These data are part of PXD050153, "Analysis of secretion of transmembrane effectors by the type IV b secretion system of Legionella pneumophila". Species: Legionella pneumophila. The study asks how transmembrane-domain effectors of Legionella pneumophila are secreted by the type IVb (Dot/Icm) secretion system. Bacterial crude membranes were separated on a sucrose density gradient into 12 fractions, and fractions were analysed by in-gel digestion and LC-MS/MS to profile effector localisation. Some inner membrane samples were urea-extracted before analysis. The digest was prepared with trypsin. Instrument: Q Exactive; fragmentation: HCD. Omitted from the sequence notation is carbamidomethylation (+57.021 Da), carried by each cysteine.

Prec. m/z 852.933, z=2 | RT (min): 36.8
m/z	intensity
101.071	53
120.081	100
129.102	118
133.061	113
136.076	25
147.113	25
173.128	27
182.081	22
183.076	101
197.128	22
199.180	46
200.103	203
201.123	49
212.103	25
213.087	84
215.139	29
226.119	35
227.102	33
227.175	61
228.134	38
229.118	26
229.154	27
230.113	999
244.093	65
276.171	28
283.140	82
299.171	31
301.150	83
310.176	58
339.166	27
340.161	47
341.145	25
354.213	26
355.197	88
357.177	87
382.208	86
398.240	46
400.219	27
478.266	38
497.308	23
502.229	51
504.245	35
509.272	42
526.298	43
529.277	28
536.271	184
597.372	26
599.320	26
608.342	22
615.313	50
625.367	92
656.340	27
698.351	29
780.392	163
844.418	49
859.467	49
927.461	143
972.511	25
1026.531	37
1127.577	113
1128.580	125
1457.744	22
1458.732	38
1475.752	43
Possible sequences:
1. QDIFKPQFELTQPN (likely, 80%)
Observed mass: 1703.851 Da
Identified fragments: 101.071 [a1], 120.081 [immonium F], 133.061 [y1], 197.128 [int. LT-18], 201.123 [int. DI-28], 212.103 [y2-18], 213.087 [y2-17], 215.139 [int. LT], 226.119 [int. PQ], 229.118 [int. DI], 230.113 [y2], 244.093 [b2], 276.171 [int. FK], 339.166 [b3-18], 340.161 [y3-18], 341.145 [y3-17], 354.213 [int. KPQ], 357.177 [b3], 502.229 [int. PQFE], 504.245 [b4], 615.313 [b5-17], 780.392 [y13-17^2], 844.418 [precursor-17^2], 1457.744 [b12-18], 1458.732 [b12-17], 1475.752 [b12]